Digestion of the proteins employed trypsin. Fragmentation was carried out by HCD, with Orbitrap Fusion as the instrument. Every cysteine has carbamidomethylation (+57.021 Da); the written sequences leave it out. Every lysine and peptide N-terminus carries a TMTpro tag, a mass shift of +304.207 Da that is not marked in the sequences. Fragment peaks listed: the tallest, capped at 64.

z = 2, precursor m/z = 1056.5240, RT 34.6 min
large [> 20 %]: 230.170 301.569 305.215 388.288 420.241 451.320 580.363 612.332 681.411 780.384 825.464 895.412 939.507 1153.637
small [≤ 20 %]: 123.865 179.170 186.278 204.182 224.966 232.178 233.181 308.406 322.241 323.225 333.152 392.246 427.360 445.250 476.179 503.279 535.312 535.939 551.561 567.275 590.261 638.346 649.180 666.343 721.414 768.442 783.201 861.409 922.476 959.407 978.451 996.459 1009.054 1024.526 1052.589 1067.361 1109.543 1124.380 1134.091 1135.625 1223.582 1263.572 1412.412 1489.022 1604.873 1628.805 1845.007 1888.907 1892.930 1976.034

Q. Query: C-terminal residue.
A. Residue: lysine (K).

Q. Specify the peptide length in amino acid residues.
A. Its length is 13 residues.

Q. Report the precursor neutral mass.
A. Neutral mass = 2 × (m/z − 1.00728) = 2111.033 Da.

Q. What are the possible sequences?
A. DM[Oxidation]YNDTLNGSTEK (0.99)

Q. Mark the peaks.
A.
mz,ion
305.22,whole tag
392.25,a1+
420.24,b1+
451.32,y1+
503.28,b2-CH4SO+
567.28,b2+
580.36,y2+
666.34,b3-CH4SO+
681.41,y3+
768.44,y4+
780.38,b4-CH4SO+
825.46,y5+
895.41,b5-CH4SO+
922.48,y6-NH3+
939.51,y6+
959.41,b5+
996.46,b6-CH4SO+
1024.53,parent-CH4SO++
1052.59,y7+
1109.54,b7-CH4SO+
1135.63,y8-H2O+
1153.64,y8+
1223.58,b8-CH4SO+
1628.81,y12-CH4SO+

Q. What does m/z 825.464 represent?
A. mz=825.464; ion=y5+; description=the last 5 residues (GSTEK), charge 1+

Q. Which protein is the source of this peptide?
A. KH domain-containing RNA-binding protein QKI (Qki, Q91XU1), residues 55 to 67.